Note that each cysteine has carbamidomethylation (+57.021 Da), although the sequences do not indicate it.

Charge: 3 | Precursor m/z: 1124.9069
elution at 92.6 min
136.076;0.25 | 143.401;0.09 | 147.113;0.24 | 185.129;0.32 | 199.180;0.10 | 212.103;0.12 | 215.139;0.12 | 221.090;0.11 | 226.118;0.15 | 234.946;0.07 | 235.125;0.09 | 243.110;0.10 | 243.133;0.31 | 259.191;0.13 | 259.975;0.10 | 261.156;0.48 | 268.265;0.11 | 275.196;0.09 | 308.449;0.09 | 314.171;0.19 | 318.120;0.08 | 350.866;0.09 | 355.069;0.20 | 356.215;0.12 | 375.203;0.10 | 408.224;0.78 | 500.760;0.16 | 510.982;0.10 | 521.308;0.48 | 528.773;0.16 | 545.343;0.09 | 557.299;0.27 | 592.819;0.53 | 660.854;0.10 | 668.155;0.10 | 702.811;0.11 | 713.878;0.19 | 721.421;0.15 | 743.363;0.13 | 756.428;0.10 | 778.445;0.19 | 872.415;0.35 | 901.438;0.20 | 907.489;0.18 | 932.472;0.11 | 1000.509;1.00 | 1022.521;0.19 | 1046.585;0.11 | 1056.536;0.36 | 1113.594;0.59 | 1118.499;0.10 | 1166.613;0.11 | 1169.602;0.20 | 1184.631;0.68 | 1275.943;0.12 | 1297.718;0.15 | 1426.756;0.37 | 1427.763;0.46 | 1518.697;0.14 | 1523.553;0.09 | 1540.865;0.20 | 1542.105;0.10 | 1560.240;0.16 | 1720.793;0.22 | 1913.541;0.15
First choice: KPPTFGDASVIALELLNSGYEFDEGSIIFNK isolated at M+1
How sure: 85%
Other contenders: n/a
Matched intensity: 65%; From protein: ATP synthase F(1) complex subunit gamma, mitochondrial (ATP5F1C, P36542); Taxon: Homo sapiens
Assignments: 136.076 imm. Y; 147.113 y1; 185.129 internal-IA; 215.139 internal-LE-CO; 243.133 internal-LE; 261.156 y2; 314.171 internal-ALE; 356.215 internal-LEL; 375.203 internal-IFN; 408.224 y3; 500.760 b10++; 521.308 y4; 557.299 b11++; 592.819 b12++; 713.878 b14++; 721.421 y6; 778.445 y7; 901.438 b9; 907.489 y8; 1000.509 b10; 1022.521 y9; 1113.594 b11; 1166.613 b12-H2O; 1184.631 b12; 1297.718 b13; 1426.756 b14; 1427.763 b14 M+1; 1518.697 y13

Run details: In terms of species, the sample is from Homo sapiens. Recorded for this sample: clinical group: histologically normal; time: fetal; material: heart; extract: SDS-PAGE gel protein fractionation; method: gel fractionation, LTQ Orbitrap Velos; fraction: 19. Enzymatic digestion was performed using trypsin. Fragmentation used: HCD.